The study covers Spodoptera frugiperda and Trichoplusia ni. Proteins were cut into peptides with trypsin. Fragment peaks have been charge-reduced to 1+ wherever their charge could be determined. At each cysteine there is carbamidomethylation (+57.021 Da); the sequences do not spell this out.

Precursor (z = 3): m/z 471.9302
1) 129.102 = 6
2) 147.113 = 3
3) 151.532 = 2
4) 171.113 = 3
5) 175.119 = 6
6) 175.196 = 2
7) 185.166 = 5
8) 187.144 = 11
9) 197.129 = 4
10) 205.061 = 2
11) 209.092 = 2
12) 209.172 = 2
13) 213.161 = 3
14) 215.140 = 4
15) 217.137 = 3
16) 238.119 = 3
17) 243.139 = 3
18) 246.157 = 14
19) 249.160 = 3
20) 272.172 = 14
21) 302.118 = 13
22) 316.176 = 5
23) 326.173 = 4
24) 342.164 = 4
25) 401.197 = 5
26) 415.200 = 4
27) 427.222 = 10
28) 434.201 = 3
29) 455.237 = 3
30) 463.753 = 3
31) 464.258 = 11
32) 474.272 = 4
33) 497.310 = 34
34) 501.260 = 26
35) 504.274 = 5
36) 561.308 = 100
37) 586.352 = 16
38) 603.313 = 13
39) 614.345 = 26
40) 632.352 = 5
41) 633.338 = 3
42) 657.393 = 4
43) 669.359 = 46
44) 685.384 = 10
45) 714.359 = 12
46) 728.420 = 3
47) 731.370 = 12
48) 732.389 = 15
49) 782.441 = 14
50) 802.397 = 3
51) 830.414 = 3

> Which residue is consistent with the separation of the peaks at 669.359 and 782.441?
The separation is 113.082, consistent with leucine or isoleucine (L/I) at residue mass 113.084.

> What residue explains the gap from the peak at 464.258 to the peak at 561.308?
A gap of 97.050 fits proline (P), residue mass 97.053.

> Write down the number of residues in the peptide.
Length: 13 residues.

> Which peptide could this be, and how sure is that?
NKPLSELAPGM(+15.99)IK [very high]

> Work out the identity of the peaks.
129.102 is y1-18 | 147.113 is y1 | 302.118 is int PGM(+15.99) | 326.173 is b6-18^2 | 415.200 is int PGM(+15.99)I | 427.222 is int PLSE | 464.258 is y4 | 497.310 is y5-64 | 504.274 is b10^2 | 561.308 is y5 | 632.352 is y6 | 669.359 is b6 | 782.441 is b7

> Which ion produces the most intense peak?
The ion observed at m/z 561.308 is y5. It represents the last 5 residues (PGMIK), charge 1+.

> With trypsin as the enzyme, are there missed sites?
There are none.

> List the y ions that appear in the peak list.
y1, y4, y5 and y6.

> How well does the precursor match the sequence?
The computed m/z is 471.9305; the error is therefore -0.7 ppm.